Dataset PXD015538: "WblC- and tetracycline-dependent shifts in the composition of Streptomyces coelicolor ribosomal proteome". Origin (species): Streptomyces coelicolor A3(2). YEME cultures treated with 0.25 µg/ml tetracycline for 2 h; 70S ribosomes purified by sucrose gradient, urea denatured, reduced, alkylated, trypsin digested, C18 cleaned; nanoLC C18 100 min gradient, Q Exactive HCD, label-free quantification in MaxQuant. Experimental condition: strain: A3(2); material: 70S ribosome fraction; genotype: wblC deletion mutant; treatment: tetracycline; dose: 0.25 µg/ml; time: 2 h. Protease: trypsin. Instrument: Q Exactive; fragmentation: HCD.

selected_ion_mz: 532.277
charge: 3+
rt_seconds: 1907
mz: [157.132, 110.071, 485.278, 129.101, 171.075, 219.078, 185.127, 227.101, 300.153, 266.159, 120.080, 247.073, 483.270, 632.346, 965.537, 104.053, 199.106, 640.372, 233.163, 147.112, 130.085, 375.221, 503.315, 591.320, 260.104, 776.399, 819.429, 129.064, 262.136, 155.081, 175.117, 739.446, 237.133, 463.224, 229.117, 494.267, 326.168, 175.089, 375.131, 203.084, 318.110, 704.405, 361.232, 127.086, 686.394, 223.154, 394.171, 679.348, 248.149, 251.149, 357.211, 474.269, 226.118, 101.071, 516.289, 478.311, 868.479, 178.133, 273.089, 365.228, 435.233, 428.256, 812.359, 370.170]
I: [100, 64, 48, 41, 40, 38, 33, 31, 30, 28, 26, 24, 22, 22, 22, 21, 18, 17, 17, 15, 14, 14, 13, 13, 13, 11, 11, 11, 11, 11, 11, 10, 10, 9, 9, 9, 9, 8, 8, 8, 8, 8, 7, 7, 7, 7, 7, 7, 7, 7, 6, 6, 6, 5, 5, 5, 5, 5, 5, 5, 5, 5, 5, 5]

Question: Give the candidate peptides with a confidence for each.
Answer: ALDMAGAPEVHKLDK
Estimated confidence: 0.99

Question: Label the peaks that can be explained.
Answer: 147.11 [y(1)+ +K] | 262.14 [y(2)+ +D] | 375.22 [y(3)+ +L] | 503.32 [y(4)+ +K] | 640.37 [y(5)+ +H] | 739.45 [y(6)+ +V] | 868.48 [y(7)+ +E] | 965.54 [y(8)+ +P] | 483.27 [y(8)++] | 185.13 [b(2)+ +AL] | 300.15 [b(3)+ +D] | 129.10 [y(1)-H2O+] | 130.09 [y(1)-NH3+] | 357.21 [y(3)-H2O+] | 474.27 [y(8)-H2O++] | 157.13 [a(2)+] | 226.12 [internal GAP] | 260.10 [internal MAG] | 318.11 [internal DMA] | 326.17 [internal PEV] | 365.23 [internal VHK] | 375.13 [internal DMAG] | 463.22 [internal PEVH] | 478.31 [internal VHKL] | 494.27 [internal EVHK] | 591.32 [internal PEVHK] | 704.41 [internal PEVHKL] | 104.05 [M immonium] | 110.07 [H immonium]

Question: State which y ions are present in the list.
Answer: y1, y2, y3, y4, y5, y6, y7 and y8.

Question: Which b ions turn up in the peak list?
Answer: b2 and b3.

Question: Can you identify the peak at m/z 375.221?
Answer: The peak at m/z 375.221 belongs to y(3)+, i.e. the last 3 residues (LDK), charge 1+.